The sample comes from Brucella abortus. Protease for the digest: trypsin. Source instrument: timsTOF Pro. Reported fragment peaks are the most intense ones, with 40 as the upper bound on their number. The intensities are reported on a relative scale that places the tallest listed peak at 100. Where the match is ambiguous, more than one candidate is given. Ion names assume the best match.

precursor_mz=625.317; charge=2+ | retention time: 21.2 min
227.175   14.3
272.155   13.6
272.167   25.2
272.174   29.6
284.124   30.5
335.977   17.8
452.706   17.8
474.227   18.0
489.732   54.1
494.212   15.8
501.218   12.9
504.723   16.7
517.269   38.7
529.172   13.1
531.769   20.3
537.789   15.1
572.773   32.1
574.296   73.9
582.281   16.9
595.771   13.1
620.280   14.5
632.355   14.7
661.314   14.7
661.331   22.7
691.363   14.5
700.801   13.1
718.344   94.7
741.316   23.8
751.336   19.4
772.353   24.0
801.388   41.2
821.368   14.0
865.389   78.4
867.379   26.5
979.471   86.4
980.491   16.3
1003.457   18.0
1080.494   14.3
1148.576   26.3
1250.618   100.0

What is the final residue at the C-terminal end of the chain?
R, arginine.

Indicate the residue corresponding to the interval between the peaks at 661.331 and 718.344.
It works out to 57.013, which fits glycine (G) (residue mass 57.021).

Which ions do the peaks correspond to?
  718.34 y(8)
  865.39 y(9)
  574.30 y(6)
  489.73 y(10) 2+
  801.39 y(9)-CH4SO
  517.27 y(5)
  1148.58 y(12)
  772.35 b(9)-H2O
  661.33 y(7)

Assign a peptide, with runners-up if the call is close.
TGIIM[+15.9949]GSGGPSTR (prob. 99%)

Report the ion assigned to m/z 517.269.
The signal at m/z 517.269 is annotated y(5): the last 5 residues (GPSTR), charge 1+.

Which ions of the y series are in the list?
y5, y6, y7, y8, y9, y10 and y12.